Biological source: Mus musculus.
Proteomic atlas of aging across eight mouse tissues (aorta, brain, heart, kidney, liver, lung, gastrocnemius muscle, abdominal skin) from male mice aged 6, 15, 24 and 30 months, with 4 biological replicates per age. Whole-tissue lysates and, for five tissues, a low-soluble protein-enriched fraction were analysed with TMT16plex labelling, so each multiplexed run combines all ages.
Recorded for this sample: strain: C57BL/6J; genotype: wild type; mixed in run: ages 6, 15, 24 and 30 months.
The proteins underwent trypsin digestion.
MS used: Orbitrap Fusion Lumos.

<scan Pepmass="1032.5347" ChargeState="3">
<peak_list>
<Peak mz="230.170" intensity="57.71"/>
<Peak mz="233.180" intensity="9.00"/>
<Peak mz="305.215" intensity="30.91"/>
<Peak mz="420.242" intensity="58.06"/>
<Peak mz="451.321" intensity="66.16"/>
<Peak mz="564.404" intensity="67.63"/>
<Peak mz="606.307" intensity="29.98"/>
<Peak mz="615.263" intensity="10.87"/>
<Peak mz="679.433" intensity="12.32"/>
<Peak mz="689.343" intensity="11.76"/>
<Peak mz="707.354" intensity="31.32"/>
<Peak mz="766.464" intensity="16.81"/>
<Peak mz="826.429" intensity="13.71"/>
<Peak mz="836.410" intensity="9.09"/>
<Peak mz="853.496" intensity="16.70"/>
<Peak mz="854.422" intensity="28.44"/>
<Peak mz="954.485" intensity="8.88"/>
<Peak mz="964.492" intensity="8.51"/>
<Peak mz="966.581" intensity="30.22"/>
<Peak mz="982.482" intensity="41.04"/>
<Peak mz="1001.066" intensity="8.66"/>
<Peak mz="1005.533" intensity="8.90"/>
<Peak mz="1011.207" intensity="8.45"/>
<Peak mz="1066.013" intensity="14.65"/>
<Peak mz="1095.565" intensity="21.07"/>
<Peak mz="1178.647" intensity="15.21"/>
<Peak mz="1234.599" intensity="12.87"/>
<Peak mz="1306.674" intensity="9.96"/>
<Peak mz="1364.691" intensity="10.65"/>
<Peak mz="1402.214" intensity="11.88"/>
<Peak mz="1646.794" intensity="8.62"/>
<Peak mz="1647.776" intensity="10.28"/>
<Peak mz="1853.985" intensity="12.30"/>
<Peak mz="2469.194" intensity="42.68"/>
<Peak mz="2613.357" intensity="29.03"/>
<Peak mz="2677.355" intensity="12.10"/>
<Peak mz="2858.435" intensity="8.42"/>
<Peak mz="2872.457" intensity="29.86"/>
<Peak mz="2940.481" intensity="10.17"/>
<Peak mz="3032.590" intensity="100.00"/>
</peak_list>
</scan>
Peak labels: y1 451.321; y2 564.404; y3 679.433; y4 766.464; y5 853.496; y6 966.581; y14 1853.985; b1 420.242; b3 606.307; b4 707.354; b5 854.422; b6 982.482; b7 1095.565; b4-H2O 689.343; b5-H2O 836.410; a5 826.429; a6 954.485; parent-CH4SO 3+ 1011.207; internal PDLSSD 615.263; tag ion 305.215
First choice: (tmtpro)-DGETFQLM(ox)GLYGREPDLSSDIK(tmtpro)
Confidence: secure
Next best: none
Calculated mass: 3094.5778 Da; Share of listed intensity explained: 56%; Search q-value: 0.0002; Observed mass: 3094.582 Da; Order not shown by the fragments: G2-E3, G9-D16